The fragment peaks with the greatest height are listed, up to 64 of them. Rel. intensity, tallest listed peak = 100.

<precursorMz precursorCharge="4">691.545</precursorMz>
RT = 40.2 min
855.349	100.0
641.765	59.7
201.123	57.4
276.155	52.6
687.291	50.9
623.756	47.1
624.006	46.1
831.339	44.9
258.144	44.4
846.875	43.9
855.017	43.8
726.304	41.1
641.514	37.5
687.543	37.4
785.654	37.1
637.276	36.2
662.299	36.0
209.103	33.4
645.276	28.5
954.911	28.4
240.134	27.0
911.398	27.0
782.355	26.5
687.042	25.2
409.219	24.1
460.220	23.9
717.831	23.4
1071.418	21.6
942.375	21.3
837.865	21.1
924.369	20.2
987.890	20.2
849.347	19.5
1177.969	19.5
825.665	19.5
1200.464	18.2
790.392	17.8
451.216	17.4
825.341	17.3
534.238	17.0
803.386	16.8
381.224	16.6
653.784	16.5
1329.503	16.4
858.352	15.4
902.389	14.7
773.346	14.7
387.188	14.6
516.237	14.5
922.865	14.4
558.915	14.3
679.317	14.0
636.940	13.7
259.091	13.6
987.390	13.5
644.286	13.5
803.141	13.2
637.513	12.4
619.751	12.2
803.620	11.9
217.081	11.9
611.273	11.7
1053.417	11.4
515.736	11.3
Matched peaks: {"b2": 201.12, "AH internal": 209.10, "ES internal": 217.08, "y2-H2O": 258.14, "EE internal": 259.09, "y2": 276.16, "a4": 381.22, "y3-H2O": 387.19, "b4": 409.22, "y7-H2O^2": 451.22, "y7^2": 460.22, "y8-H2O^2": 515.74, "y8-H2O^2+i": 516.24, "y4": 534.24, "b6": 611.27, "y20^4": 623.76, "y20^4+i": 624.01, "y15^3": 636.94, "y21^4": 641.51, "y21^4+i": 641.77, "y5-H2O": 644.29, "y5-NH3": 645.28, "y10^2": 653.78, "y5": 662.30, "precursor-H2O^4": 687.04, "precursor-NH3^4": 687.29, "precursor-NH3^4+i": 687.54, "y11^2": 717.83, "b7": 726.30, "y12-H2O^2": 773.35, "y12^2": 782.36, "y19^3": 785.65, "y6": 790.39, "y20^3": 831.34, "y13-H2O^2": 837.87, "y13^2": 846.88, "b15-H2O^2": 849.35, "y21^3": 855.02, "b8": 855.35, "b15^2": 858.35, "y14-H2O^2": 902.39, "y14^2": 911.40, "b16^2": 922.87, "b9-H2O": 924.37, "b9": 942.38, "y15^2": 954.91, "b17^2": 987.39, "b17^2+i": 987.89, "b10-H2O": 1053.42, "b10": 1071.42, "y19^2": 1177.97, "b11": 1200.46, "b12": 1329.50}
Candidates:
* SLAHSDDESEEEKEEEEKQEEEK: 0.99
Modified residues: none
Calculated monoisotopic mass: 2762.1526 Da
Precursor neutral mass: 2762.151 Da
Stretches of unproven order: S1-L2, S5-D6, E22-K23

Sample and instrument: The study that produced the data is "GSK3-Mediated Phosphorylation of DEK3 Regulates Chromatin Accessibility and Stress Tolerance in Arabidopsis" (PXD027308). Sample: Arabidopsis thaliana. Protease: trypsin. Instrument and fragmentation method: Q Exactive, HCD.